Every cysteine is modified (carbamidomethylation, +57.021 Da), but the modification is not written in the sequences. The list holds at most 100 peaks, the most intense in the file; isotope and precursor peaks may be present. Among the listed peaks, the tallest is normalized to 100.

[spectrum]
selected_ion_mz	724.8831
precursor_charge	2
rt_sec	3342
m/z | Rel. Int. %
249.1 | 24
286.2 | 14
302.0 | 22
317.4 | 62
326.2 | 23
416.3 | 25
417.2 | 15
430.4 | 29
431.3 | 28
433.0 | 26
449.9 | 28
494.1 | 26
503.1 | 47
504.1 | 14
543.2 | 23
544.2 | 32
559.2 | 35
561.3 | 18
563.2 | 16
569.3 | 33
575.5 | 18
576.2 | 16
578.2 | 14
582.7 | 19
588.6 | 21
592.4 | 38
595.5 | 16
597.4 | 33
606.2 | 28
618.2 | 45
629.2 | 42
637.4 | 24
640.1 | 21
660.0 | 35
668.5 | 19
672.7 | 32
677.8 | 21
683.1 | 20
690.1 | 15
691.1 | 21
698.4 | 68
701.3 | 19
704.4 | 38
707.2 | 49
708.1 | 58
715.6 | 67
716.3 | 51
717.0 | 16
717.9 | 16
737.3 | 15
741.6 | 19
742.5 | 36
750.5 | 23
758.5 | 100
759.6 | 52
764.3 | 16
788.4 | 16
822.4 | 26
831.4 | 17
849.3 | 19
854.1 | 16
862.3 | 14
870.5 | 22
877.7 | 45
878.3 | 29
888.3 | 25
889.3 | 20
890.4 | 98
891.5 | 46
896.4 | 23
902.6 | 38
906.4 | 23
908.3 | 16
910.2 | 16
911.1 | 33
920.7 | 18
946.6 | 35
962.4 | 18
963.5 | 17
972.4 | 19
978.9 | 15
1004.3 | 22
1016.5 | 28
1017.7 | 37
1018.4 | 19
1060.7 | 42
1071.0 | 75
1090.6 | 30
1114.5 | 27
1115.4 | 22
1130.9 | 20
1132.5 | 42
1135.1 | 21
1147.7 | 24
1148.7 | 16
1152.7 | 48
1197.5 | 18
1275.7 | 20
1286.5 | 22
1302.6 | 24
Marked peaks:
y3	317.4
y4	430.4
y7	758.5
y9	946.6
y10	1060.7
y11	1147.7
y12++	640.1
b3	302.0
b5	503.1
b9	906.4
b11	1132.5
b13	1302.6
b9-H2O	888.3
b11-H2O	1114.5
b6-NH3 or y5	543.2
precursor-H2O++	715.6
b5 iso1	504.1
y7 iso1	759.6
b11-H2O iso1	1115.4
y11 iso1	1148.7
Possible identities:
* GLMSNGMSQLIGIK (firm)
Formula: C61H109N17O19S2
Error: -0.7 ppm
Protein: Plakophilin-1 (Pkp1, P97350)
Protein positions: 560-573
Protein's organism: Mus musculus
Stretches of unproven order: G1-L2, G6-M7, S8-Q9, G12-I13

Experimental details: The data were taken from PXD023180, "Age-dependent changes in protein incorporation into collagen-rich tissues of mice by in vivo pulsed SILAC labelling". Organism: Mus musculus. Sample conditions: treatment: pulsed SILAC heavy lysine diet. The proteins were cleaved with trypsin. Fragmentation was done with CID. Low-resolution MS/MS; allow 0.5 m/z on fragment masses.